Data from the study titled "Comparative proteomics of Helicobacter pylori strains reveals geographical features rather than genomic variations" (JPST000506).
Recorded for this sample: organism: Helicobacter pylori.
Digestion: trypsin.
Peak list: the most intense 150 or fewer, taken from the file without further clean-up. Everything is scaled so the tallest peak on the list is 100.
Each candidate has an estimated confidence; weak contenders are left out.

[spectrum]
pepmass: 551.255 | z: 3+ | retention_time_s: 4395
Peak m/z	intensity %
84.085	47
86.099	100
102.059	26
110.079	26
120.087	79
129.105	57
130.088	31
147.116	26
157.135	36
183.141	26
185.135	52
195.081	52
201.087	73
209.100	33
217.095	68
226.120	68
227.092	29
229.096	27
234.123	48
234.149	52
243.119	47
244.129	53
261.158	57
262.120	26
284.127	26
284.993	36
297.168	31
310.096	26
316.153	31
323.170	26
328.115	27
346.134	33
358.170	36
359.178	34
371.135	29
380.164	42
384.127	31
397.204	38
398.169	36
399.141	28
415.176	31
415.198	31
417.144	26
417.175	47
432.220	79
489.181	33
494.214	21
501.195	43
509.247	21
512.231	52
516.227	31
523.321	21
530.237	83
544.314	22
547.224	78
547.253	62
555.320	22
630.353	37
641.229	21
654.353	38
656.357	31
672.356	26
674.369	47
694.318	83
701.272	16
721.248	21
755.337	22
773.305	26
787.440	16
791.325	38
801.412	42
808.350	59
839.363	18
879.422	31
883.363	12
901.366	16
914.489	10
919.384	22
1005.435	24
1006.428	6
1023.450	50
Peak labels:
y_1: 147.116
y_2: 261.158
y_4: 432.220
y_5: 547.253
y_6: 694.318
y_7: 808.350
y_10: 1023.450
y_10^2: 512.231
b_5: 530.237
y_1-17: 130.088
y_2-17: 244.129
y_3-17: 358.170
y_4-17: 415.198
y_7-17: 791.325
y_9-17: 919.384
y_10-18: 1005.435
b_4-18: 397.204
a_2: 157.135
int TDV: 316.153
Imm-L/I: 86.099
Matches:
#1 IAETDVSGANFDGNNK: 90%
Modifications: none | Calculated monoisotopic mass: 1650.7485 Da | Backbone bonds with an ion: 8 of 15 | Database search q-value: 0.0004 | Neutral mass: 1650.743 Da | Residues whose order the peaks leave open: I1-D5, S7-A9, G13-N14